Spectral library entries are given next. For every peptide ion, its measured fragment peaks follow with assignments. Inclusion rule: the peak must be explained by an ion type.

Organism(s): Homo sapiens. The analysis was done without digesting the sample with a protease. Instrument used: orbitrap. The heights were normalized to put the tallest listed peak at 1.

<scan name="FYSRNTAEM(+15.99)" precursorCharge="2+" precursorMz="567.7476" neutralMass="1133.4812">
<mz_array>987.422 969.443 941.447 923.421 840.399 824.355 823.375 822.383 812.405 806.348 769.362 760.358 741.367 668.315 640.320 554.273 459.232 311.139 295.096 283.145 277.086 173.092 166.053 136.076 120.081 112.087</mz_array>
<intensity_array>0.11 0.29 0.47 0.20 0.26 0.22 0.04 0.07 0.50 0.11 0.17 0.52 0.17 0.06 0.03 0.08 0.05 0.03 0.03 0.35 0.25 0.03 0.62 0.73 1.00 0.04</intensity_array>
<assignment>"y8" "b8" "a8" "y8-CH4SO" "b7" "y7" "b7-NH3" "b7-H2O" "a7" "y7-H2O" "b6" "y7-CH4SO" "a6" "b5" "a5" "b4" "internal SRNT" "b2" "y2" "a2" "y2-H2O" "internal TA" "y1" "immonium Y" "immonium F" "immonium R-NH3"</assignment>
</scan>
Match confidence: secure

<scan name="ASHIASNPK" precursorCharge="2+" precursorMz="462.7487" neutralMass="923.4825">
<mz_array>629.361 516.278 480.257 409.220 383.715 296.136 278.125 244.166 226.155 159.077 147.113 131.082 129.102 110.071</mz_array>
<intensity_array>0.29 0.31 0.09 0.10 0.16 0.30 0.17 0.52 0.18 0.07 0.15 0.06 0.76 1.00</intensity_array>
<assignment>"y6" "y5" "b5" "b4" "y7^2+" "b3" "b3-H2O" "y2" "y2-H2O" "b2" "y1" "a2" "y1-H2O" "immonium H"</assignment>
</scan>
Match confidence: secure

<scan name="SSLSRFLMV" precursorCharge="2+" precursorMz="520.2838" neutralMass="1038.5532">
<mz_array>952.527 922.482 894.486 865.496 791.440 773.430 763.446 752.412 678.357 665.380 660.346 650.362 531.288 504.292 357.225 270.146 266.148 249.127 201.123 175.071 173.129 157.061 147.076 120.081 118.086</mz_array>
<intensity_array>0.10 0.13 0.35 0.53 0.54 0.04 1.00 0.52 0.49 0.05 0.04 0.45 0.42 0.08 0.06 0.06 0.04 0.14 0.08 0.15 0.06 0.04 0.27 0.20 0.21</intensity_array>
<assignment>"y8" "b8" "a8" "y7" "b7" "b7-H2O" "a7" "y6" "b6" "y5" "b6-H2O" "a6" "b5" "internal LSRF" "internal LSR" "b3-H2O" "b5^2+" "y2" "internal SL" "b2" "internal SL-CO" "b2-H2O" "a2" "immonium F" "y1"</assignment>
</scan>
Match confidence: secure

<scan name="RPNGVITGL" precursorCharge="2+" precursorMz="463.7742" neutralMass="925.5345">
<mz_array>795.447 777.438 767.451 738.426 720.415 710.430 637.377 609.383 524.294 507.267 496.299 425.225 397.232 360.711 290.172 272.161 262.652 254.161 237.134 215.139 197.128 189.123 171.113 159.076 132.102 131.081 112.087</mz_array>
<intensity_array>0.29 0.03 0.23 0.28 0.07 0.42 0.48 1.00 0.80 0.03 0.50 0.26 0.03 0.03 0.10 0.02 0.03 0.04 0.03 0.05 0.04 0.47 0.05 0.24 0.51 0.07 0.02</intensity_array>
<assignment>"b8" "b8-H2O" "a8" "b7" "b7-H2O" "a7" "b6" "a6" "b5" "b5-NH3" "a5" "b4" "a4" "b7-H2O^2+" "y3" "y3-H2O" "b5^2+" "b2" "b2-NH3" "internal IT" "internal IT-H2O" "y2" "y2-H2O" "internal TG" "y1" "internal TG-CO" "immonium R-NH3"</assignment>
</scan>
Match confidence: secure

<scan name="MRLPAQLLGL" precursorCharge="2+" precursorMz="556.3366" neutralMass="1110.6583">
<mz_array>980.572 952.574 923.548 895.554 810.465 793.437 782.470 697.381 680.351 669.386 569.322 552.298 541.329 498.285 410.240 401.233 384.206 373.238 340.680 302.208 297.156 288.149 285.165 271.123 227.176 199.180 189.123 171.113 169.097 141.102 132.102</mz_array>
<intensity_array>0.07 0.06 0.10 0.23 0.50 0.01 0.67 1.00 0.03 0.20 0.21 0.01 0.05 0.05 0.02 0.06 0.02 0.01 0.02 0.02 0.06 0.05 0.04 0.05 0.02 0.05 0.14 0.05 0.01 0.01 0.14</intensity_array>
<assignment>"b9" "a9" "b8" "a8" "b7" "b7-NH3" "a7" "b6" "b6-NH3" "a6" "b5" "b5-NH3" "a5" "b4" "internal LPAQ" "b3" "b3-NH3" "a3" "b6-NH3^2+" "y3" "internal PAQ" "b2" "b5^2+" "b2-NH3" "internal LL" "internal LL-CO" "y2" "y2-H2O" "internal PA" "internal PA-CO" "y1"</assignment>
</scan>
Match confidence: secure